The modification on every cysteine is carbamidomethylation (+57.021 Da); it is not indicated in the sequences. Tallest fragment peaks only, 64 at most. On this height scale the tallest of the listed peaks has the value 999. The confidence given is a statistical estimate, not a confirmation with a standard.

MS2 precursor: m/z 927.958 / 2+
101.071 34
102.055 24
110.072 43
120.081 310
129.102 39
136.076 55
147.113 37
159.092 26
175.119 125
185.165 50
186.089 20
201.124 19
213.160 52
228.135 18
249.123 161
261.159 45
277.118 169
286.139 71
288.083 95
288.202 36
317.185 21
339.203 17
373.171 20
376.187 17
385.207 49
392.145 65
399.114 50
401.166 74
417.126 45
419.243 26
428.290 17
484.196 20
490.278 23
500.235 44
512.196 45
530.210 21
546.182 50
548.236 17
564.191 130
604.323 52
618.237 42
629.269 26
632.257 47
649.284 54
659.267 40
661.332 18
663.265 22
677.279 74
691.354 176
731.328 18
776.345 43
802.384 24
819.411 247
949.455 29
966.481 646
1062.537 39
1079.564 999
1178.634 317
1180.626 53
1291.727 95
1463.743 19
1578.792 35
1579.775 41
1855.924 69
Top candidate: FEDGDLVLFQSNAMLR
Assignment confidence: 0.99
Modifications: none; Theoretical neutral mass: 1853.8982 Da; Intensity explained: 83%; Bond coverage: 13 of 15; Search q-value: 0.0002; Source protein: Glutathione S-transferase (gstp1.2, Q9DDU5); Residues: 56-71
Interpreted peaks: imm(Q) (101.07) | imm(E) (102.06) | imm(F) (120.08) | y(1)+ (175.12) | LV-CO internal (185.17) | LV internal (213.16) | a(2)+ (249.12) | LF internal (261.16) | b(2)+ (277.12) | GDL internal (286.14) | DGD internal (288.08) | y(2)+ (288.20) | GDLV internal (385.21) | b(3)+ (392.15) | DGDL internal (401.17) | EDGD internal (417.13) | y(3)+ (419.24) | y(4)+ (490.28) | b(5)-H2O+ (546.18) | b(5)+ (564.19) | y(5)+ (604.32) | a(6)+ (649.28) | b(6)-H2O+ (659.27) | b(6)+ (677.28) | y(6)+ (691.35) | b(7)+ (776.35) | y(7)-NH3+ (802.38) | y(7)+ (819.41) | y(8)-NH3+ (949.46) | y(8)+ (966.48) | y(9)-NH3+ (1062.54) | y(9)+ (1079.56) | y(10)+ (1178.63) | y(11)+ (1291.73) | y(14)+ (1578.79)

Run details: Sample: Danio rerio. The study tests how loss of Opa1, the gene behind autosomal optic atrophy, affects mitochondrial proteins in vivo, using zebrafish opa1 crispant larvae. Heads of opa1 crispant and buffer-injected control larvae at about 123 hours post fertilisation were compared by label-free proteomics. Experimental condition: material: larval heads. Proteolysis was carried out with trypsin. Analysis was carried out on Q Exactive. Fragment m/z values are singly charged equivalents where a charge could be assigned, and as recorded otherwise.